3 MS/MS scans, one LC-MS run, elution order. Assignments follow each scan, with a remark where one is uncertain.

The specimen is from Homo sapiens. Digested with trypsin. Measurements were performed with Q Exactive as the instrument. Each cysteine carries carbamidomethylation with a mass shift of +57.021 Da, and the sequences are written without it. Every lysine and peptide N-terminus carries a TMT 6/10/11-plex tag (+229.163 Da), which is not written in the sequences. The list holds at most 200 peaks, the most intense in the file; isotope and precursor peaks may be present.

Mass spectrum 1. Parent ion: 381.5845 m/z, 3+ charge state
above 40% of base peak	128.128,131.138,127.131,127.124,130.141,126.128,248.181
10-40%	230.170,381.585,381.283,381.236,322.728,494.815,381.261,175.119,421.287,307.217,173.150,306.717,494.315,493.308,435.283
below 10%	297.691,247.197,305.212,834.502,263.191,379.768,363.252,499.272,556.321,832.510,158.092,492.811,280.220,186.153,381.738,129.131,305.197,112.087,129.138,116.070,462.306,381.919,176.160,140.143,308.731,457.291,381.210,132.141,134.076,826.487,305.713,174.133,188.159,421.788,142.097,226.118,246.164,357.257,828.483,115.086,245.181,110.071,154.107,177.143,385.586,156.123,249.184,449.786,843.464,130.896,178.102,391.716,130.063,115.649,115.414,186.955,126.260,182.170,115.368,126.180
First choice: unassigned

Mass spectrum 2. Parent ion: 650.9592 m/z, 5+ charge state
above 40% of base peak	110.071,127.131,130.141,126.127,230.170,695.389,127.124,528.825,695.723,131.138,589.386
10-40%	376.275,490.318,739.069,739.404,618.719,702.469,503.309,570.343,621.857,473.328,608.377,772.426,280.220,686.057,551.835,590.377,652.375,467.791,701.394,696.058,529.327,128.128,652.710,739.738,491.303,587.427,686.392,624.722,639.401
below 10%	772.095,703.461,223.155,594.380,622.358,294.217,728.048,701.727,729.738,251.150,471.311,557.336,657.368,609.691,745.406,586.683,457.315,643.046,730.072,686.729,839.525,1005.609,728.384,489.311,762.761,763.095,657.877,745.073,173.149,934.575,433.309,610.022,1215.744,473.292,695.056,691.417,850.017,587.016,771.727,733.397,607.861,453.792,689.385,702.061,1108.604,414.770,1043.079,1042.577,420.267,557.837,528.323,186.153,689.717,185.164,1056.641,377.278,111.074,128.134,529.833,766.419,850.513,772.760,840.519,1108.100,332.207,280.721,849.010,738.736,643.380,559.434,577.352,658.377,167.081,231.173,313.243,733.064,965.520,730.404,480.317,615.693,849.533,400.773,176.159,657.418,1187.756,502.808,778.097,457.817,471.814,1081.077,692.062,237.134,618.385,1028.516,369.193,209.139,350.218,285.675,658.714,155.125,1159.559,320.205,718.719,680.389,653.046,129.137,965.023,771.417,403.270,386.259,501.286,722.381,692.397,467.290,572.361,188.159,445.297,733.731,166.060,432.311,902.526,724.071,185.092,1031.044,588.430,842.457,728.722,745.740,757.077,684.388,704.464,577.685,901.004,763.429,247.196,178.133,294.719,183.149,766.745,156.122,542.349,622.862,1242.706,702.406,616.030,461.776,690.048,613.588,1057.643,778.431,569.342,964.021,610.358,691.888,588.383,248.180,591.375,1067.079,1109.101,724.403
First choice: unassigned

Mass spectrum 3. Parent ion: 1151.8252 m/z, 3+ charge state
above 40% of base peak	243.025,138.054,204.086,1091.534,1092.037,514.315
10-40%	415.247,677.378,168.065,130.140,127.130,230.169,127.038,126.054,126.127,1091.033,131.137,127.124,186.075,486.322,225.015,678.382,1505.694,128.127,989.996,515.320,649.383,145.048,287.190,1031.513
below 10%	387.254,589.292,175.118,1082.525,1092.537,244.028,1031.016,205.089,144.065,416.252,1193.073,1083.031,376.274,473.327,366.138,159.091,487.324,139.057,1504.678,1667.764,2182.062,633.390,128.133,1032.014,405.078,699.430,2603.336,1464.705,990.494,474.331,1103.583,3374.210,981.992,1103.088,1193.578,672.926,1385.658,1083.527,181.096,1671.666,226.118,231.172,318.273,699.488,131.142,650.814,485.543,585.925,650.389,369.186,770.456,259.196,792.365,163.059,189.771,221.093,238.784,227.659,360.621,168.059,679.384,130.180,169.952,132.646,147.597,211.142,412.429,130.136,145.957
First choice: no peptide assigned